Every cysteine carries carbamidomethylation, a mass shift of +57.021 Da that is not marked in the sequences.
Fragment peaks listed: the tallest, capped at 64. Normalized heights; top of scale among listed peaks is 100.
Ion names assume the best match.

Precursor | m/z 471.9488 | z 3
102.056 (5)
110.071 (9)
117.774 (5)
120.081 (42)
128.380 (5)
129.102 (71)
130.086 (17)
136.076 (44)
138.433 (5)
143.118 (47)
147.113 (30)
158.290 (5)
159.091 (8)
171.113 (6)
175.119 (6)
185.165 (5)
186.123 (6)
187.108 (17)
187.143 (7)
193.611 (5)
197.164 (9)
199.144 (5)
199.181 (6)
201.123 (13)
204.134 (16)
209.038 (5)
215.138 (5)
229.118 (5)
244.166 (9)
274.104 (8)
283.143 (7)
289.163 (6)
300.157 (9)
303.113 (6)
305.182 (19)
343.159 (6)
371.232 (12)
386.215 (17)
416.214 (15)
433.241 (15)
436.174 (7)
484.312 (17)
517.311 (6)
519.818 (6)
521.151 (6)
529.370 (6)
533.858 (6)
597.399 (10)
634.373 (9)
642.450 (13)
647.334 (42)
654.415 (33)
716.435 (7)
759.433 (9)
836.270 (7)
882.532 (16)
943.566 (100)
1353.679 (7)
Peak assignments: no assignments
Possible sequences: none found

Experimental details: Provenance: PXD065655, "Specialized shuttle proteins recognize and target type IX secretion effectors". The sample material stems from Flavobacterium johnsoniae. Sample details: strain: CJ1827 (streptomycin-resistant derivative of ATCC 17061); material: cell lysate; medium: Casitone Yeast Extract (CYE); extract: anti-GFP co-immunoprecipitation after DSSO cross-linking. The protein sample was treated with trypsin for digestion. What were the spectra measured on? Q Exactive Plus. Fragments with a clear isotope pattern were recalculated as singly charged ions.